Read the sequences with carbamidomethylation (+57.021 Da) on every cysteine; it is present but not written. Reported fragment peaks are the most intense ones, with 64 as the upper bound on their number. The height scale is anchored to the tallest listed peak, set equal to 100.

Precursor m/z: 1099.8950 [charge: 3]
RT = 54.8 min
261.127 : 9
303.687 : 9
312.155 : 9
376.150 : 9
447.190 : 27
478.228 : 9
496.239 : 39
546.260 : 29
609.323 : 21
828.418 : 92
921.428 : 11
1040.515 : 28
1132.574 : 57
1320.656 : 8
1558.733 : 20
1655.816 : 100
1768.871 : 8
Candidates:
* M(ox)LDAVIDFLPSPVDIPPVTGELENGEKTER, 90%
Mass error: +4.4 ppm; Backbone bonds with an ion: 8 of 29; Protein match: Elongation factor G (fusA, A0A0J5VT33); Location: 278-307
Labelled peaks: 1655.816 = y15, 828.418 = y15^2, 1040.515 = y19^2, 1132.574 = y21^2, 261.127 = b2, 376.150 = b3, 447.190 = b4, 546.260 = b5, 921.428 = b8, 312.155 = b3-64, 496.239 = internal PSPVD, 609.323 = internal PSPVDI

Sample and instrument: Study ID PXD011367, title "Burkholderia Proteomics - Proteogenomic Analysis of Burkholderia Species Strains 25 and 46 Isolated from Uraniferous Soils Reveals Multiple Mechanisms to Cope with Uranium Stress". The sample is from Burkholderia sp. H5.7(2011). Digestion of the proteins employed trypsin. Instrument = Q Exactive.